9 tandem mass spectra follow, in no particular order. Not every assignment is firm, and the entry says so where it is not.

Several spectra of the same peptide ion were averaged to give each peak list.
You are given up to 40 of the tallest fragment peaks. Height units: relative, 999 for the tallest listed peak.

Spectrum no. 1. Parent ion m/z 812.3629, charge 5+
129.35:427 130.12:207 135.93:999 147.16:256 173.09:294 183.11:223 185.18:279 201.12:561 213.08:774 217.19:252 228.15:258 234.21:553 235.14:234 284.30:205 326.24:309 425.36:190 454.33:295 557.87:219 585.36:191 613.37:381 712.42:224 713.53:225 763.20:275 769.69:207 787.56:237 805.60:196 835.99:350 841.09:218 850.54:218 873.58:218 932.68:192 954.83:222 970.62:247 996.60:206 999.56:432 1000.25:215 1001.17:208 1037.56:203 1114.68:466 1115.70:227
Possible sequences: {"EAYPDIQMISN(deam)C(cam)DGSSRPLDHPADLYDFHVYTDSK": 0.50, "EAYPDIQ(deam)MISNC(cam)DGSSRPLDHPADLYDFHVYTDSK": 0.40}
The site of the modification is ambiguous.
Peak identities (first sequence):
129.35 427 ?
130.12 207 ?
135.93 999 ?
147.16 256 y1+
173.09 294 a2+
183.11 223 b2-H2O+
185.18 279 ?
201.12 561 b2+
213.08 774 ?
217.19 252 y2-NH3+
228.15 258 ?
234.21 553 y2+
235.14 234 ?
284.30 205 ?
326.24 309 ?
425.36 190 y7++
454.33 295 ?
557.87 219 ?
585.36 191 ?
613.37 381 y5+
712.42 224 y6+
713.53 225 ?
763.20 275 ?
769.69 207 ?
787.56 237 y13++
805.60 196 ?
835.99 350 y14++
841.09 218 y22+++
850.54 218 ?
873.58 218 ?
932.68 192 y24+++
954.83 222 ?
970.62 247 ?
996.60 206 y8+
999.56 432 ?
1000.25 215 ?
1001.17 208 ?
1037.56 203 y27+++
1114.68 466 ?
1115.70 227 ?

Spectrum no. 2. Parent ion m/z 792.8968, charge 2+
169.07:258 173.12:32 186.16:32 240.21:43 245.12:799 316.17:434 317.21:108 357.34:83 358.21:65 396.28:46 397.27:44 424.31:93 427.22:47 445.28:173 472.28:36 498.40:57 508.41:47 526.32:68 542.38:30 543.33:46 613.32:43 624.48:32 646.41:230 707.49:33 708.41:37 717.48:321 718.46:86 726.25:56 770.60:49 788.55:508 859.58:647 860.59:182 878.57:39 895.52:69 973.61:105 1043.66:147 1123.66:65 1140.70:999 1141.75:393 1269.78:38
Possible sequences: {"DEAEPALAAASNGAAVK": 0.99}
Calculated mass: 1583.7791 Da
Peak identities:
169.07 258 ?
173.12 32 ?
186.16 32 ?
240.21 43 ?
245.12 799 b2+
316.17 434 b3+
317.21 108 ?
357.34 83 ?
358.21 65 ?
396.28 46 ?
397.27 44 ?
424.31 93 ?
427.22 47 b4-H2O+
445.28 173 y5+ or b4+
472.28 36 ?
498.40 57 ?
508.41 47 ?
526.32 68 ?
542.38 30 ?
543.33 46 ?
613.32 43 b6+
624.48 32 ?
646.41 230 y7+
707.49 33 ?
708.41 37 b7-H2O+
717.48 321 y8+
718.46 86 y8+ iso1
726.25 56 b7+
770.60 49 y9-H2O+
788.55 508 y9+
859.58 647 y10+
860.59 182 y10+ iso1
878.57 39 ?
895.52 69 ?
973.61 105 ?
1043.66 147 y12+
1123.66 65 ?
1140.70 999 y13+
1141.75 393 y13+ iso1
1269.78 38 y14+

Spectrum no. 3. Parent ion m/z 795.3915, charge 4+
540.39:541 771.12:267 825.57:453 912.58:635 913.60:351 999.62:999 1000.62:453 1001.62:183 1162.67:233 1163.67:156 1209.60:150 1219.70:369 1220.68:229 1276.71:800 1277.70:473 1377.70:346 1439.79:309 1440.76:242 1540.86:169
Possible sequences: {"AVIFTYNSVDRDGTVTYGGYSSSVVVHER": 0.90}
Calculated mass: 3177.5367 Da
Peak identities:
540.39 541 y4+
771.12 267 y14++
825.57 453 y7+
912.58 635 y8+
913.60 351 y8+ iso1
999.62 999 y9+
1000.62 453 y9+ iso1
1001.62 183 ?
1162.67 233 y10+
1163.67 156 y10+ iso1
1209.60 150 ?
1219.70 369 y11+
1220.68 229 y11+ iso1
1276.71 800 y12+
1277.70 473 y12+ iso1
1377.70 346 ?
1439.79 309 y13+
1440.76 242 y13+ iso1
1540.86 169 y14+

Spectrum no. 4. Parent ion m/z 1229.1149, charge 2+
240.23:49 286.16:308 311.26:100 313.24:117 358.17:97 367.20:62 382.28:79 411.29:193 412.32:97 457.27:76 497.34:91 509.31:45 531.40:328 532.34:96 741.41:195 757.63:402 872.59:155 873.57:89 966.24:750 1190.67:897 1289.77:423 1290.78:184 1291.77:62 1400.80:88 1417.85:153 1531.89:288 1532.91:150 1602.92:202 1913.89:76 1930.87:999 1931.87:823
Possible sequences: {"AAVDAVPAC(cam)ANQVSC(cam)ADILALATR": 0.90}
Calculated mass: 2456.2152 Da
Peak identities:
240.23 49 ?
286.16 308 ?
311.26 100 ?
313.24 117 ?
358.17 97 ?
367.20 62 ?
382.28 79 ?
411.29 193 b5-NH3+
412.32 97 ?
457.27 76 ?
497.34 91 ?
509.31 45 b6-H2O+
531.40 328 y5+
532.34 96 y5+ iso1
741.41 195 ?
757.63 402 y7+
872.59 155 y8+
873.57 89 y8+ iso1
966.24 750 y18++
1190.67 897 y11+
1289.77 423 y12+
1290.78 184 y12+ iso1
1291.77 62 ?
1400.80 88 y13-NH3+
1417.85 153 y13+
1531.89 288 y14+
1532.91 150 y14+ iso1
1602.92 202 y15+
1913.89 76 y18-NH3+
1930.87 999 y18+
1931.87 823 y18+ iso1

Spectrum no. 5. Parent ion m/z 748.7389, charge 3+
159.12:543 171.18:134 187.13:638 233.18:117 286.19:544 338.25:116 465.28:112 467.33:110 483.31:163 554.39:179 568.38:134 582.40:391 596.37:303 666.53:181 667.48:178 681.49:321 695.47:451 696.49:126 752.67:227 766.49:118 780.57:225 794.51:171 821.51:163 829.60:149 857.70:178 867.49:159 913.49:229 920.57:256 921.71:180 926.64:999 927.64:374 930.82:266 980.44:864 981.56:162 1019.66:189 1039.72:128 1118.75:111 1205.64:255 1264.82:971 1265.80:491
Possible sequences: {"DAVVEESHLPQLPYLHAVVK": 0.90}
Calculated mass: 2243.1950 Da
Peak identities:
159.12 543 a2+
171.18 134 ?
187.13 638 b2+
233.18 117 ?
286.19 544 b3+
338.25 116 ?
465.28 112 ?
467.33 110 ?
483.31 163 ?
554.39 179 ?
568.38 134 ?
582.40 391 ?
596.37 303 ?
666.53 181 y6+
667.48 178 ?
681.49 321 ?
695.47 451 ?
696.49 126 ?
752.67 227 ?
766.49 118 ?
780.57 225 ?
794.51 171 ?
821.51 163 ?
829.60 149 y7+
857.70 178 ?
867.49 159 b8+
913.49 229 ?
920.57 256 ?
921.71 180 ?
926.64 999 y8+
927.64 374 y8+ iso1
930.82 266 y16++
980.44 864 b9+ or y17++
981.56 162 ?
1019.66 189 ?
1039.72 128 y9+
1118.75 111 ?
1205.64 255 b11+
1264.82 971 y11+
1265.80 491 y11+ iso1

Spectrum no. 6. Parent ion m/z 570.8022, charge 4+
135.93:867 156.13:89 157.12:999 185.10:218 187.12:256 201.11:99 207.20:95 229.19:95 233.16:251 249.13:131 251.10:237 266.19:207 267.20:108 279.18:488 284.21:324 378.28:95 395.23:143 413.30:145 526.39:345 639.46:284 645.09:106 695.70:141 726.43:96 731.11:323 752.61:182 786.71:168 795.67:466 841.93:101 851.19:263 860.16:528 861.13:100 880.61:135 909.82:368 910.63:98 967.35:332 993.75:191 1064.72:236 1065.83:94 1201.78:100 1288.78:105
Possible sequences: {"AIYDVEEATSHALQIILEHK": 0.99}
Calculated mass: 2279.1798 Da
Peak identities:
135.93 867 ?
156.13 89 ?
157.12 999 a2+
185.10 218 b2+
187.12 256 ?
201.11 99 ?
207.20 95 y3++
229.19 95 ?
233.16 251 ?
249.13 131 ?
251.10 237 ?
266.19 207 y2-H2O+
267.20 108 ?
279.18 488 ?
284.21 324 y2+
378.28 95 ?
395.23 143 y3-H2O+
413.30 145 y3+
526.39 345 y4+
639.46 284 y5+
645.09 106 y11++ or y17+++
695.70 141 y12++
726.43 96 ?
731.11 323 y13++
752.61 182 y6+
786.71 168 y14-H2O++
795.67 466 y14++
841.93 101 ?
851.19 263 y15-H2O++
860.16 528 y15++
861.13 100 ?
880.61 135 y7+
909.82 368 y16++
910.63 98 ?
967.35 332 y17++
993.75 191 y8+
1064.72 236 y9+
1065.83 94 y9+ iso1
1201.78 100 y10+
1288.78 105 y11+

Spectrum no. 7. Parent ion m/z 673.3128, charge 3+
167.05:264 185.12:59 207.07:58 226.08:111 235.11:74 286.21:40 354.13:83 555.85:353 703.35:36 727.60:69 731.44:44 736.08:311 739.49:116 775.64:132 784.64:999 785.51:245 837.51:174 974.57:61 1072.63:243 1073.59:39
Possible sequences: {"ADS(ph)PPSSPQPHVQIGHQR": 0.85, "something unlisted": 0.15}
Calculated mass: 2016.9167 Da
Peak identities:
167.05 264 ?
185.12 59 ?
207.07 58 ?
226.08 111 b4++ or b5-H3PO4++
235.11 74 ?
286.21 40 y2-NH3+
354.13 83 b3+
555.85 353 y15+++
703.35 36 ?
727.60 69 ?
731.44 44 ?
736.08 311 y13++
739.49 116 ?
775.64 132 y14-H2O++
784.64 999 y14++
785.51 245 ?
837.51 174 y7+
974.57 61 y8+
1072.63 243 ?
1073.59 39 ?

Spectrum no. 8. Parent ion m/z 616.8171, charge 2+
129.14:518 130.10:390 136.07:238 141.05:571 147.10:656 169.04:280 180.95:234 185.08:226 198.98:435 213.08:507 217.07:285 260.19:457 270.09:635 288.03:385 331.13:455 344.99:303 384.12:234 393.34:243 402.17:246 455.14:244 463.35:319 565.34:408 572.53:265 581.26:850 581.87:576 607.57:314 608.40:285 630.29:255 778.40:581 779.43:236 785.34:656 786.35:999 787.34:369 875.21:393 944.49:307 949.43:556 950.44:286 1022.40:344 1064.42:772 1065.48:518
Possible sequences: {"APDGNGGVYAALK": 0.99}
Calculated mass: 1231.6197 Da
Peak identities:
129.14 518 y1-H2O+
130.10 390 ?
136.07 238 imm. Y
141.05 571 a2+
147.10 656 y1+
169.04 280 b2+
180.95 234 ?
185.08 226 ?
198.98 435 ?
213.08 507 ?
217.07 285 ?
260.19 457 y2+
270.09 635 ?
288.03 385 ?
331.13 455 y3+
344.99 303 ?
384.12 234 ?
393.34 243 ?
402.17 246 y4+
455.14 244 b5+
463.35 319 ?
565.34 408 y5+
572.53 265 y12-H2O++
581.26 850 y12++
581.87 576 ?
607.57 314 parent-H2O++
608.40 285 ?
630.29 255 ?
778.40 581 y8+
779.43 236 y8+ iso1
785.34 656 ?
786.35 999 ?
787.34 369 ?
875.21 393 ?
944.49 307 ?
949.43 556 y10+
950.44 286 y10+ iso1
1022.40 344 ?
1064.42 772 y11+
1065.48 518 y11+ iso1

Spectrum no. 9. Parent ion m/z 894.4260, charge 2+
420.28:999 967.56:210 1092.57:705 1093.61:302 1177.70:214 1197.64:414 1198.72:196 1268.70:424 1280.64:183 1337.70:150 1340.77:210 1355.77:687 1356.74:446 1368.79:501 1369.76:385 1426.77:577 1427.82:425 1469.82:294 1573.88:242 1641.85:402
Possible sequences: {"DVFASATERDIYTGDK": 0.99}
Calculated mass: 1786.8374 Da
Peak identities:
420.28 999 y4+
967.56 210 y8+
1092.57 705 b10+
1093.61 302 b10+ iso1
1177.70 214 a11+
1197.64 414 y10+
1198.72 196 y10+ iso1
1268.70 424 y11+
1280.64 183 ?
1337.70 150 y12-H2O+
1340.77 210 a12+
1355.77 687 y12+
1356.74 446 y12+ iso1
1368.79 501 b12+
1369.76 385 b12+ iso1
1426.77 577 y13+
1427.82 425 y13+ iso1
1469.82 294 b13+
1573.88 242 y14+
1641.85 402 b15+

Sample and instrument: Derived from Zea mays. Fragmentation was carried out by HCD. Fragment tolerance: 0.5 m/z.